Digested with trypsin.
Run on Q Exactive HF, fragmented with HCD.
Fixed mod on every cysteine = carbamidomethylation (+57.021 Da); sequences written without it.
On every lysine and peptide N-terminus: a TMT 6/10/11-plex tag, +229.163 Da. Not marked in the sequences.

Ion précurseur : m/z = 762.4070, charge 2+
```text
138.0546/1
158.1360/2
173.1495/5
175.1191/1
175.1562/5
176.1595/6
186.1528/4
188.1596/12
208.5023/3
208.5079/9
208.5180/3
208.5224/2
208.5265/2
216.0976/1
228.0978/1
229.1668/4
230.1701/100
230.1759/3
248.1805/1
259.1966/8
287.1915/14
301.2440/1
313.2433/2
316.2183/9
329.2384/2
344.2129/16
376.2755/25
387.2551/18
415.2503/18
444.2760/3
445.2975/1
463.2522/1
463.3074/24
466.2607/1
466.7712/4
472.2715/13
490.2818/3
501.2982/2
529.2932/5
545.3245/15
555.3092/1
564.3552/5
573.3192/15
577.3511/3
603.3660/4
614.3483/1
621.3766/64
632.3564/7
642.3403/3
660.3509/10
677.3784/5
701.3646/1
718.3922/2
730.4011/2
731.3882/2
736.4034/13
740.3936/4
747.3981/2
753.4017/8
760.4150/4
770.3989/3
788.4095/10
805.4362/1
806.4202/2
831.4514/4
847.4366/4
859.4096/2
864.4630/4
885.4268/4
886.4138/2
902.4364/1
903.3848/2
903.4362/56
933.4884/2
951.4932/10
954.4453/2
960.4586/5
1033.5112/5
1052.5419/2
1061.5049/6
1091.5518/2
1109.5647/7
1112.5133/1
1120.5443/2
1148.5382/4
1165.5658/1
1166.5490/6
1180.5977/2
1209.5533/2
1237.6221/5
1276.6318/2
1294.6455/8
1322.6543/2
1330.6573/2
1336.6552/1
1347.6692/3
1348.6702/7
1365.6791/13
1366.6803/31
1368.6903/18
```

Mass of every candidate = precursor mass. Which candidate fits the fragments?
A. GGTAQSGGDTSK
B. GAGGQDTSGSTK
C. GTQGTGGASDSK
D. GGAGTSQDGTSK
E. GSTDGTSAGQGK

D = GGAGTSQDGTSK. Matches (b and y ions) = 13 for A, 12 for B, 11 for C, 22 for D and 4 for E.

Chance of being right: 0.99
Interpreted peaks: 376.2755 = y1, 463.3074 = y2, 564.3552 = y3, 621.3766 = y4, 736.4034 = y5, 864.4630 = y6, 951.4932 = y7, 1052.5419 = y8, 1109.5647 = y9, 1180.5977 = y10, 1237.6221 = y11, 287.1915 = b1, 344.2129 = b2, 415.2503 = b3, 472.2715 = b4, 573.3192 = b5, 660.3509 = b6, 788.4095 = b7, 903.4362 = b8, 960.4586 = b9, 1061.5049 = b10, 1148.5382 = b11, 445.2975 = y2-H2O, 603.3660 = y4-H2O, 718.3922 = y5-H2O, 847.4366 = y6-NH3, 933.4884 = y7-H2O, 1091.5518 = y9-H2O, 555.3092 = b5-H2O, 642.3403 = b6-H2O, 770.3989 = b7-H2O, 885.4268 = b8-H2O, 886.4138 = b8-NH3, 259.1966 = a1, 316.2183 = a2, 387.2551 = a3, 444.2760 = a4, 545.3245 = a5, 632.3564 = a6, 760.4150 = a7, 1033.5112 = a10, 1120.5443 = a11, 753.4017 = parent-H2O++, 216.0976 = internal SQ, 230.1701 = cleaved tag